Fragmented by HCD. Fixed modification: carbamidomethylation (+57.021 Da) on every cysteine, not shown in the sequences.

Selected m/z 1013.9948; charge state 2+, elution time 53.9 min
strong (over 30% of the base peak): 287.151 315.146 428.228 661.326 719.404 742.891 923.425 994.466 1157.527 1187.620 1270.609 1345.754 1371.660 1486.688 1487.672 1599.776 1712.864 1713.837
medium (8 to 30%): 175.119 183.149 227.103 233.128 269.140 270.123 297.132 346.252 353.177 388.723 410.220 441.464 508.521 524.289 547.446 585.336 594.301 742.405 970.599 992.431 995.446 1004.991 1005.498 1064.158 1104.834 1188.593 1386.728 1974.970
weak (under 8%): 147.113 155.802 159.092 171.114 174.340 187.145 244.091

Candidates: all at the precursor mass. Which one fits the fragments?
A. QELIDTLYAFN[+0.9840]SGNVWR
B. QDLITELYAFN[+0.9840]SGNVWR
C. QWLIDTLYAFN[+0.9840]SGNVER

Option C.

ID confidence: 0.98
Labelled peaks:
| m/z | ion |
|---|---|
| 159.09 | imm. W |
| 175.12 | y1 |
| 287.15 | a2 |
| 297.13 | b2-H2O |
| 315.15 | b2 |
| 410.22 | b3-H2O |
| 428.23 | b3 |
| 524.29 | b4-NH3 |
| 661.33 | y6 |
| 923.43 | y8 |
| 994.47 | y9 |
| 1004.99 | p-H2O++ |
| 1005.50 | p-NH3++ |
| 1157.53 | y10 |
| 1270.61 | y11 |
| 1371.66 | y12 |
| 1486.69 | y13 |
| 1599.78 | y14 |
| 1712.86 | y15 |